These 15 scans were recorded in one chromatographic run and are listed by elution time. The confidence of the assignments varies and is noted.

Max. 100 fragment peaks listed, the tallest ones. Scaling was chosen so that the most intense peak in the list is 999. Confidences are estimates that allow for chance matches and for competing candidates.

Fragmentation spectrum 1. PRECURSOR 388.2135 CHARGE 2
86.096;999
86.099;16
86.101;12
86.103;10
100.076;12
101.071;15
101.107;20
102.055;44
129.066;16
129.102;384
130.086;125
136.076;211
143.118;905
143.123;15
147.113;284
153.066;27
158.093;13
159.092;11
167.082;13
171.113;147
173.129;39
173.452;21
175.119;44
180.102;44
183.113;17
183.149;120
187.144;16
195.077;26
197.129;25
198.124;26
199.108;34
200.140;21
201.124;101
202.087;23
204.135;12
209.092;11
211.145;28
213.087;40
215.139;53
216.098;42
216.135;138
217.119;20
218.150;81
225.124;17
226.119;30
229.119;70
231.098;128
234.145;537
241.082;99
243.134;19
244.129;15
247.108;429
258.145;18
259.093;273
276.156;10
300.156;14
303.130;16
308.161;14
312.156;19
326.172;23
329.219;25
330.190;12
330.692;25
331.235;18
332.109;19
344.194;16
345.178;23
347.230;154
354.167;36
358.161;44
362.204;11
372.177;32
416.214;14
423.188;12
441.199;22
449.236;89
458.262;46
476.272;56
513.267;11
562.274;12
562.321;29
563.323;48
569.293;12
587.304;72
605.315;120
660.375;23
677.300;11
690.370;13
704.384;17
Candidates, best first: {"GLEELSK": 0.85}
Identified fragments: 147.11 [y1] | 234.15 [y2] | 347.23 [y3] | 476.27 [y4] | 605.32 [y5] | 171.11 [b2] | 300.16 [b3] | 129.10 [y1-18] | 130.09 [y1-17] | 216.14 [y2-18] | 217.12 [y2-17] | 329.22 [y3-18] | 458.26 [y4-18] | 587.30 [y5-18] | 143.12 [a2] | 173.13 [int. LS-28] | 183.11 [int. LS-18] | 201.12 [int. LS] | 215.14 [int. LE-28] | 225.12 [int. LE-18] | 231.10 [int. EE-28] | 241.08 [int. EE-18] | 243.13 [int. LE] | 259.09 [int. EE] | 354.17 [int. LEE-18] | 372.18 [int. LEE] | 86.10 [L/I immonium] | 101.11 [K immonium] | 102.06 [E immonium]

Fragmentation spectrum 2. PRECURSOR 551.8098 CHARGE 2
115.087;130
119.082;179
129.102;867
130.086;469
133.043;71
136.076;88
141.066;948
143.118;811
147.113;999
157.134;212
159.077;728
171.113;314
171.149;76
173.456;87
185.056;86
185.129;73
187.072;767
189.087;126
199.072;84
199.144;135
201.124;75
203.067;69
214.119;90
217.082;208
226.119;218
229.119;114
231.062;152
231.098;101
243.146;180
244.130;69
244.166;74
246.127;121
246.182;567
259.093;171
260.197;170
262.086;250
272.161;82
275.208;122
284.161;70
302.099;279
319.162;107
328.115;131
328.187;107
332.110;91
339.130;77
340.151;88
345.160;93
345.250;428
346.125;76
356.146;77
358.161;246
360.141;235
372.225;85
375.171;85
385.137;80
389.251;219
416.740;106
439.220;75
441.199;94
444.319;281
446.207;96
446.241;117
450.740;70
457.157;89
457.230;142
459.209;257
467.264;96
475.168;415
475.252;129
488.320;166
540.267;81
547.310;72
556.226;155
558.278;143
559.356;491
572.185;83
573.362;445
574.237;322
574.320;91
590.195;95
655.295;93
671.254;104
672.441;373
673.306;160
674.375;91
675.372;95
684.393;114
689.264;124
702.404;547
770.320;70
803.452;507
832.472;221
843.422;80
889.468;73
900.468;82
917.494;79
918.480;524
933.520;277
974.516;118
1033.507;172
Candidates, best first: {"KAENIASEIK": 0.55, "EDISGLVNKK": 0.20}
Identified fragments (best match): 147.11 [y1] | 260.20 [y2] | 547.31 [y5] | 974.52 [y9] | 843.42 [b8] | 129.10 [y1-18] | 130.09 [y1-17]
Looks chimeric with: ADDTEEVVVK (2+), giving 187.07 [b2] | 246.18 [y2] | 302.10 [b3] | 345.25 [y3] | 444.32 [y4] | 573.36 [y5] | 702.40 [y6] | 803.45 [y7] | 918.48 [y8] | 1033.51 [y9]

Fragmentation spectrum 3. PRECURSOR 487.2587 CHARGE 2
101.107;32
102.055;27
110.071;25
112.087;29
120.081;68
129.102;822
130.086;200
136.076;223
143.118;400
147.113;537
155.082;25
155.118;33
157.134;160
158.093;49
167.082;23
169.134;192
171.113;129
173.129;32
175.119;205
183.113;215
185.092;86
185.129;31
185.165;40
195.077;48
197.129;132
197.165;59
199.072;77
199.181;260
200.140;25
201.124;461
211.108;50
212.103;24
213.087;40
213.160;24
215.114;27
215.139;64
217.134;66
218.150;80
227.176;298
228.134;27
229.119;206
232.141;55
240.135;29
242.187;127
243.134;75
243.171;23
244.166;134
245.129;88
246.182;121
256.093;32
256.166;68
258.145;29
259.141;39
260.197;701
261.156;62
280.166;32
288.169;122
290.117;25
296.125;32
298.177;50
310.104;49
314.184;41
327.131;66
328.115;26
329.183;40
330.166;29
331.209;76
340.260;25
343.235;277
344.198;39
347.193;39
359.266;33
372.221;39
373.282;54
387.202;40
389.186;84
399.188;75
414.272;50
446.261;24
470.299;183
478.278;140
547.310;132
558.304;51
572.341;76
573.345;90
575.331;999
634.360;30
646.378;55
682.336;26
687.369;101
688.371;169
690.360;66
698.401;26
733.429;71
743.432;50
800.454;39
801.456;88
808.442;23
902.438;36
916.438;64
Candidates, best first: no confident match
Some peaks fit a peptide that may have been co-isolated: AVIDGTAPVK (2+), giving 147.11 [y1] | 171.11 [b2] | 246.18 [y2] | 343.24 [y3] | 414.27 [y4] | 572.34 [y6] | 687.37 [y7] | 800.45 [y8]

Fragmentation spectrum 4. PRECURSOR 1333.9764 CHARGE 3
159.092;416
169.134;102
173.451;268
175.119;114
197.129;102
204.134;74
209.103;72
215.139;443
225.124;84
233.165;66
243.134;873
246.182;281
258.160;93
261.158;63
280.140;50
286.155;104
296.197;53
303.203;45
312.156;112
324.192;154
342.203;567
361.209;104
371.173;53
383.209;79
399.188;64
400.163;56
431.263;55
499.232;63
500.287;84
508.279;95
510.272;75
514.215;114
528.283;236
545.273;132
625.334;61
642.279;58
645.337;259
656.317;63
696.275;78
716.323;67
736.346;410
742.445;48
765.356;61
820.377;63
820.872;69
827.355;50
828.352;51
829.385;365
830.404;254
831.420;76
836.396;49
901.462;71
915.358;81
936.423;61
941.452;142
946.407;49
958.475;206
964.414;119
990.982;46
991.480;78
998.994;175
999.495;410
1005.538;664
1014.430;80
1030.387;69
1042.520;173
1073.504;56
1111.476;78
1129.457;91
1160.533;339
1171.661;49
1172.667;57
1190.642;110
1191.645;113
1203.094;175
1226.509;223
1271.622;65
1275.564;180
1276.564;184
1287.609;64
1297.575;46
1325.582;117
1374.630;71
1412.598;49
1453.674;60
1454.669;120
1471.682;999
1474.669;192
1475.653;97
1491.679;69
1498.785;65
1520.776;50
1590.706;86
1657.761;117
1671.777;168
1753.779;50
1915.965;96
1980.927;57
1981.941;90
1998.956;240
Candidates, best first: unknown

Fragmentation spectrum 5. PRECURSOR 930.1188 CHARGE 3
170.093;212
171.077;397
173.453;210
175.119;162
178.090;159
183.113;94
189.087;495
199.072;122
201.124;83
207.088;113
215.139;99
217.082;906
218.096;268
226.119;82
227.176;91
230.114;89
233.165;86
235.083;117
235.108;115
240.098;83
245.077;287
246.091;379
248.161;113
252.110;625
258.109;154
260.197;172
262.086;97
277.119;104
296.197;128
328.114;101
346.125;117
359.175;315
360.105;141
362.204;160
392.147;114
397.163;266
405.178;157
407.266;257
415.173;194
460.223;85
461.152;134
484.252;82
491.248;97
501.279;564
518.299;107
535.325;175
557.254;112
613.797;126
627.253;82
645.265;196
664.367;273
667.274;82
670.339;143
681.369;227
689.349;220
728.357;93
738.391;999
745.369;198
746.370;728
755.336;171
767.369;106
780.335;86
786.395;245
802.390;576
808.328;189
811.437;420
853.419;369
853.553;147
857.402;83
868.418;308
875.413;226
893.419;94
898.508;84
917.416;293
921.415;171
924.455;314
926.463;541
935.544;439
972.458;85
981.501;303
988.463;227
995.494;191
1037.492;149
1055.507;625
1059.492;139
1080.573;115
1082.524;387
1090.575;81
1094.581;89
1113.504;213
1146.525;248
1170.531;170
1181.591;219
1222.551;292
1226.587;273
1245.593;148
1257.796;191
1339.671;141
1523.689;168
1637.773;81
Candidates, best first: unidentified

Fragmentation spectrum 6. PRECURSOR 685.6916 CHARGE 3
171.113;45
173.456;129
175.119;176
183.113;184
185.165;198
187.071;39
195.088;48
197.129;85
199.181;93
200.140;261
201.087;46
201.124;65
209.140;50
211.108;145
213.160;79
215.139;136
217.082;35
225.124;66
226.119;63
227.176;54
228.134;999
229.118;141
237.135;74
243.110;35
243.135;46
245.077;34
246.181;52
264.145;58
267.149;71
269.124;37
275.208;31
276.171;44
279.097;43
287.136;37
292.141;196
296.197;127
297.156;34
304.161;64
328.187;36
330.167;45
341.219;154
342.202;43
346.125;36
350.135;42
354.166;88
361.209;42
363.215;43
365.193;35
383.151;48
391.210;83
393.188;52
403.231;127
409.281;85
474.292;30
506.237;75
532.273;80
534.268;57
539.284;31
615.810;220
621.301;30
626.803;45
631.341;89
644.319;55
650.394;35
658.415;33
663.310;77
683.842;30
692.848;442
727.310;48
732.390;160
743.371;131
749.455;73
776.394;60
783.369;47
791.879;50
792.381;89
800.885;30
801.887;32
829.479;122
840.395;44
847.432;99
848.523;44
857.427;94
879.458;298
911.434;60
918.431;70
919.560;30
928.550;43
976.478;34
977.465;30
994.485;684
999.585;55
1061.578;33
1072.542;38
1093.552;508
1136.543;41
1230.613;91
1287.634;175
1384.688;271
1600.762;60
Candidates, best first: unassigned
Some peaks fit a peptide that may have been co-isolated: INIIDTPGHVDFTVEVER (3+), giving 175.12 [y1] | 228.13 [b2] | 304.16 [y2] | 341.22 [b3] | 403.23 [y3] | 532.27 [y4] | 631.34 [y5] | 732.39 [y6] | 879.46 [y7] | 994.49 [y8] | 1093.55 [y9] | 1230.61 [y10] | 1287.63 [y11] | 1384.69 [y12] | 1600.76 [y14]

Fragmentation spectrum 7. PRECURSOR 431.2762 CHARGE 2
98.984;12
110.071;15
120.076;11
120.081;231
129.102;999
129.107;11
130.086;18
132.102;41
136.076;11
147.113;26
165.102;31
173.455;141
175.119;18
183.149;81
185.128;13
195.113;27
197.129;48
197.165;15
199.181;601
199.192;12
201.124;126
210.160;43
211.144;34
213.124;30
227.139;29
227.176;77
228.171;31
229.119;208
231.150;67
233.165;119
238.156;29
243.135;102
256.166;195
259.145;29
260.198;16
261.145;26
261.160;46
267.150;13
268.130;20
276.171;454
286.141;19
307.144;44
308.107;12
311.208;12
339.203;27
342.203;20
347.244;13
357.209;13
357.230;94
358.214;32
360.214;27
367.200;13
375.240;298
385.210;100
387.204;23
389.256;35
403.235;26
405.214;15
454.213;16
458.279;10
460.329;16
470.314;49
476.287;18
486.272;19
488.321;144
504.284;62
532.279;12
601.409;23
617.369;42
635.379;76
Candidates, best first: not identified

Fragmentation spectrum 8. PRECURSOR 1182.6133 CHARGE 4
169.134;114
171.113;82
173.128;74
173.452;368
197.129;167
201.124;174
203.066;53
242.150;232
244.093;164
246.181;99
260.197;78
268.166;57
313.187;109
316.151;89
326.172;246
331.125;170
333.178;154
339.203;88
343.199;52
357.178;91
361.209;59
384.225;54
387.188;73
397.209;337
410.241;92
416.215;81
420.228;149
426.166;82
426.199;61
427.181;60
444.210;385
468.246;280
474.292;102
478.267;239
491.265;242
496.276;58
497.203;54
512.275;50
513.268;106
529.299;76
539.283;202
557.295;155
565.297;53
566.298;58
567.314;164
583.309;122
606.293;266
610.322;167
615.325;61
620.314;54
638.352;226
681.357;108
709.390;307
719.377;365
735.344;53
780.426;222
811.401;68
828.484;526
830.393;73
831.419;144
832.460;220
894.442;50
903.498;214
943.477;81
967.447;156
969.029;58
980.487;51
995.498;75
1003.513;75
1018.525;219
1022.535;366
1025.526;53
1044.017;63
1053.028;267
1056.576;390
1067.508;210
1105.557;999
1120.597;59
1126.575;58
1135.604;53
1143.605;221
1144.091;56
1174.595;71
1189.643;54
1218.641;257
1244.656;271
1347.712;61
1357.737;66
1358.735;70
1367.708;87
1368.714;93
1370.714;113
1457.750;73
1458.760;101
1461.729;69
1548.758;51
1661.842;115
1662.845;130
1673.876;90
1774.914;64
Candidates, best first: no peptide assigned

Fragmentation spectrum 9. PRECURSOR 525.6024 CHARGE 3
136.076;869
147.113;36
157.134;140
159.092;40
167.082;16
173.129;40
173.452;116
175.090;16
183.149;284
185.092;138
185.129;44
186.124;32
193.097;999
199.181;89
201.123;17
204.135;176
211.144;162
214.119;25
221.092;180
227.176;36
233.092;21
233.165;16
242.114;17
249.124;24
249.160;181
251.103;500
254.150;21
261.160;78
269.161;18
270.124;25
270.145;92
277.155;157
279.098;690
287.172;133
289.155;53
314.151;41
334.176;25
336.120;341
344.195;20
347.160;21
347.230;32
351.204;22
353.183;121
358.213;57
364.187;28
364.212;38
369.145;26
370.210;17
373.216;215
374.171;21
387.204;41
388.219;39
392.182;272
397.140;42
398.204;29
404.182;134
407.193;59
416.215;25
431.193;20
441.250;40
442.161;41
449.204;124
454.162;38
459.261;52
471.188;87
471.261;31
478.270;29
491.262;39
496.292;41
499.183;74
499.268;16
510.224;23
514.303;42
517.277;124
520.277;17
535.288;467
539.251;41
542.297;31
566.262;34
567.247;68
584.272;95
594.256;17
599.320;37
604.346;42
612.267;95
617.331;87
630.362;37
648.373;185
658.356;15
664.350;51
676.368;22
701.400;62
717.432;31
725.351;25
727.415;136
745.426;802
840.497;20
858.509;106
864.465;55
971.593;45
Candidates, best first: unassigned

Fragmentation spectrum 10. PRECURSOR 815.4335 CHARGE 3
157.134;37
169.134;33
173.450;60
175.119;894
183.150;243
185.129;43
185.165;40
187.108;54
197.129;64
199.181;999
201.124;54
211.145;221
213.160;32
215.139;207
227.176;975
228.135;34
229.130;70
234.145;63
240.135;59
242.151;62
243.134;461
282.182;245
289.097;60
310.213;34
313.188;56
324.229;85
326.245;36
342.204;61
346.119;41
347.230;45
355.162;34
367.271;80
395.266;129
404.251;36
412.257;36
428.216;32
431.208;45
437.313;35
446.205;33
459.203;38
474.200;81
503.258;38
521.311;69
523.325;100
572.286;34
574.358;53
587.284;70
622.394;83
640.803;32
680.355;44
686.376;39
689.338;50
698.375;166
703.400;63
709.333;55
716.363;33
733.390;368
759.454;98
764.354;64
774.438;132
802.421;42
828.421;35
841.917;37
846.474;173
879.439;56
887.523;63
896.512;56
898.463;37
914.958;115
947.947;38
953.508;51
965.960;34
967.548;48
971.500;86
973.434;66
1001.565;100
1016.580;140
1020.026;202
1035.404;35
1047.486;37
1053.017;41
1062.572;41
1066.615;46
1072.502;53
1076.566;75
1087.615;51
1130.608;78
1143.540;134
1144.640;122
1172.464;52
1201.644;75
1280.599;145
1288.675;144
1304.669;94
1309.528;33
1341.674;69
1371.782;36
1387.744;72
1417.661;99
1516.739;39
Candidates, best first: no reliable match

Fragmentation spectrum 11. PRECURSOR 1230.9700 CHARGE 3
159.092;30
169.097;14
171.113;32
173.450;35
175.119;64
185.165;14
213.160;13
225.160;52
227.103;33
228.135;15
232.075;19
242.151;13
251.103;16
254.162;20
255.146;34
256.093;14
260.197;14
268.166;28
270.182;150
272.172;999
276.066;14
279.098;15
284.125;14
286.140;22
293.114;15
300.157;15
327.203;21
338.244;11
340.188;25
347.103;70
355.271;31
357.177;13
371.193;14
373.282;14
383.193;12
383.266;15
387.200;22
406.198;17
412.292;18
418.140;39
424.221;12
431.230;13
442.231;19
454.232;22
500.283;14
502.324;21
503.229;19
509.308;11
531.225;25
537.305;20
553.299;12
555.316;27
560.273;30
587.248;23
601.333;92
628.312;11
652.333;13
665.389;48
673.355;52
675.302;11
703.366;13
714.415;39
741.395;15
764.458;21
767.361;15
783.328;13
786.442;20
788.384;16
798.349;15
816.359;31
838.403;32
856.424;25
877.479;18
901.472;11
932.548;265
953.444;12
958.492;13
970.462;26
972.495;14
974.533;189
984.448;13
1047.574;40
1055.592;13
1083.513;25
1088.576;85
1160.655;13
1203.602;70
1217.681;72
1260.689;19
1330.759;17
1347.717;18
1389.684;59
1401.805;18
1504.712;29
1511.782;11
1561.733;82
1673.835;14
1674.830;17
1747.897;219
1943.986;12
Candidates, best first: unassigned

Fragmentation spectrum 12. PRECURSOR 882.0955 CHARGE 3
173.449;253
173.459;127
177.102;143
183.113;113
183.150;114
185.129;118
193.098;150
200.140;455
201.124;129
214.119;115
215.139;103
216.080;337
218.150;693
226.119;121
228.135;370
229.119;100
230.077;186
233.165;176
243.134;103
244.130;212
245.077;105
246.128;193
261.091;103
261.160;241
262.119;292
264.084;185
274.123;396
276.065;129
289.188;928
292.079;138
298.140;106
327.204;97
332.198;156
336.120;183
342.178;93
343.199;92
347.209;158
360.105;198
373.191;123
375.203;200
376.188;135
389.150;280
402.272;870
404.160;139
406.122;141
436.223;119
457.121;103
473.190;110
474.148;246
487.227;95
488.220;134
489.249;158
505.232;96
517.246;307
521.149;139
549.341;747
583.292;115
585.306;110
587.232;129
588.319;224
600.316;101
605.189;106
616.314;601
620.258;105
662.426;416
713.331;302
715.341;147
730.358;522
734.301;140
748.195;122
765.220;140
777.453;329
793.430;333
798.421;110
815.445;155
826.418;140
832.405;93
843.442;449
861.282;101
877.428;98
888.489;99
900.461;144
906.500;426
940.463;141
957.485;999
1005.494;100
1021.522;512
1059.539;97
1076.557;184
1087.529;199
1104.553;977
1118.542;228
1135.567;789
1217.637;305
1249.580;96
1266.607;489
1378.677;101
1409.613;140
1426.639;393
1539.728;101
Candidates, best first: no peptide assigned
Some peaks fit a peptide that may have been co-isolated: KDC(cam)LVNIGGFLC(cam)MNDEDLFLAAK (3+), giving 218.15 [y2] | 244.13 [b2] | 289.19 [y3] | 402.27 [y4] | 404.16 [b3] | 517.25 [b4] | 549.34 [y5] | 616.31 [b5] | 662.43 [y6] | 730.36 [b6] | 777.45 [y7] | 843.44 [b7] | 900.46 [b8] | 957.49 [b9] | 1021.52 [y9] | 1104.55 [b10] | 1135.57 [y10] | 1217.64 [b11] | 1266.61 [y11] | 1426.64 [y12] | 1539.73 [y13]

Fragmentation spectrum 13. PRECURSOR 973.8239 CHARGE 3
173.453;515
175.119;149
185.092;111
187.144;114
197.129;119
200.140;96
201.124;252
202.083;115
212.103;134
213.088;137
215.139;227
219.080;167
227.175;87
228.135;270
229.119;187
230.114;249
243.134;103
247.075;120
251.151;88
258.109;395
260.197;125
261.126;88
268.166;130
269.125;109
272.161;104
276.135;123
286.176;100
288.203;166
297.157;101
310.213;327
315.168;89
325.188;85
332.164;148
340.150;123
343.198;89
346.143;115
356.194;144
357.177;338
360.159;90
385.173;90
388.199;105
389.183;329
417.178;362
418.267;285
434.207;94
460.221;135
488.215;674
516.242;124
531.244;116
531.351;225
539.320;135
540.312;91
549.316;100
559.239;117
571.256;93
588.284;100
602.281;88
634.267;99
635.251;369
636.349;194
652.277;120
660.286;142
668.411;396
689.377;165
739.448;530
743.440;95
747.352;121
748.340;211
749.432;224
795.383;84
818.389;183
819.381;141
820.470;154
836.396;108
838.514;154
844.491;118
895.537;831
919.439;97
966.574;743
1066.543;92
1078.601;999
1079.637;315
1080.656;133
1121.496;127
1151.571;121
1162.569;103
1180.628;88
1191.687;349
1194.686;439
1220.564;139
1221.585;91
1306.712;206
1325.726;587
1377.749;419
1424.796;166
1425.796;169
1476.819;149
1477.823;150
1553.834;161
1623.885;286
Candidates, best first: {"QTGFAM(ox)LATNSVQEVMDLAGVAHLSALK picked at isotope +1": 0.90}
Identified fragments: 260.20 [y2] | 418.27 [y4] | 531.35 [y5] | 668.41 [y6] | 739.45 [y7] | 838.51 [y8] | 895.54 [y9] | 966.57 [y10] | 1194.69 [y12] | 1325.73 [y13] | 1424.80 [y14] | 1553.83 [y15] | 230.11 [b2] | 434.21 [b4] | 652.28 [b6] | 836.40 [b8] | 201.12 [y4-17^2] | 212.10 [b2-18] | 213.09 [b2-17] | 269.13 [b3-18] | 417.18 [b4-17] | 488.22 [b5-17] | 634.27 [b6-18] | 635.25 [b6-17] | 747.35 [b7-18] | 748.34 [b7-17] | 818.39 [b8-18] | 919.44 [b9-18] | 1121.50 [b11-17] | 1220.56 [b12-17] | 200.14 [int. VQ-28] | 202.08 [int. NS] | 219.08 [int. AM(ox)] | 228.14 [int. VQ] | 229.12 [int. EV] | 247.08 [int. MD] | 251.15 [int. HL] | 258.11 [int. QE] | 261.13 [int. M(ox)L] | 268.17 [int. LAT-18] | 272.16 [int. LSA] | 276.14 [int. GFA] | 286.18 [int. LAT] | 297.16 [int. SVQ-18] | 315.17 [int. SVQ] | 332.16 [int. AM(ox)L] | 346.14 [int. VMD] | 357.18 [int. VQE] | 360.16 [int. EVM] | 1425.80 [y14 M+1]

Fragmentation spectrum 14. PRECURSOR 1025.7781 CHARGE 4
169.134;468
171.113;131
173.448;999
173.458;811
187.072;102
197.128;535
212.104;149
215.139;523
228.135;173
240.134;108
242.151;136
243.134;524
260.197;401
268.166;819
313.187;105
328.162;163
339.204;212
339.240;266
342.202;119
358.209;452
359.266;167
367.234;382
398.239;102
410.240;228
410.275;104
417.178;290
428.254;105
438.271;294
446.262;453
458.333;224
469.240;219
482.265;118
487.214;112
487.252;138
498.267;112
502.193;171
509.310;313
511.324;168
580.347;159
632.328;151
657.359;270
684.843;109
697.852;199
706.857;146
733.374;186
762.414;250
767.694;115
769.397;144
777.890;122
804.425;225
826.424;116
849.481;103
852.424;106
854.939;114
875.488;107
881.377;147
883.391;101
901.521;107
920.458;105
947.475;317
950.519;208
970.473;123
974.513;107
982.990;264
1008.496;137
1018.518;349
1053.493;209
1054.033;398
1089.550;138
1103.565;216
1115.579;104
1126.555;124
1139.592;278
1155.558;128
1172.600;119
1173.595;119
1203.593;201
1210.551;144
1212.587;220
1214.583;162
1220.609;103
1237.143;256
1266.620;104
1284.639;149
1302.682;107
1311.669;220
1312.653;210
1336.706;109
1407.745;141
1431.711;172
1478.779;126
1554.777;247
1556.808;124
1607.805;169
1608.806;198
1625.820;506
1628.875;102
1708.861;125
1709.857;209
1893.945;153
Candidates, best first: unassigned

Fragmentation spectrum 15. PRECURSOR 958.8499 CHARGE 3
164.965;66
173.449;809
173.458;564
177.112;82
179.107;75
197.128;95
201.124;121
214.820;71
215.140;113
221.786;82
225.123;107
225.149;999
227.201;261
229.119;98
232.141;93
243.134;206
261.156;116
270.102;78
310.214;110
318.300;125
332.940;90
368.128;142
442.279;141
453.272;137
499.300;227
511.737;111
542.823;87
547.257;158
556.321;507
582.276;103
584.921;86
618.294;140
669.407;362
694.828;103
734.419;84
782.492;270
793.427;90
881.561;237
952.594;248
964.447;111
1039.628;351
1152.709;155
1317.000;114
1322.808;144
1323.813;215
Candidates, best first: {"M(ox)GYQSAPLVGAAAATFGLISAVLIGGPLGR": 0.90}
Identified fragments: 232.14 [y2] | 442.28 [y4] | 499.30 [y5] | 556.32 [y6] | 669.41 [y7] | 782.49 [y8] | 881.56 [y9] | 952.59 [y10] | 1039.63 [y11] | 1152.71 [y12] | 1322.81 [y14] | 368.13 [b3] | 310.21 [int. PLV] | 1323.81 [y14 M+1]

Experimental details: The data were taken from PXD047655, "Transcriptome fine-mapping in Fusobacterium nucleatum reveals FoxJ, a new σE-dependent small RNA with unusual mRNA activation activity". Sample origin: Fusobacterium nucleatum subsp. nucleatum ATCC 23726. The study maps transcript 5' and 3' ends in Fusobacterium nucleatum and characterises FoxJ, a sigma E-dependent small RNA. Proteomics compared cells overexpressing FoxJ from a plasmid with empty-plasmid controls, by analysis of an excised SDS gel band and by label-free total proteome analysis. The sample: strain: ATCC 23726; material: cells; genome: NZ_CP028109.1. The protease used was trypsin. Mass spectrometer Orbitrap Fusion, fragmentation HCD.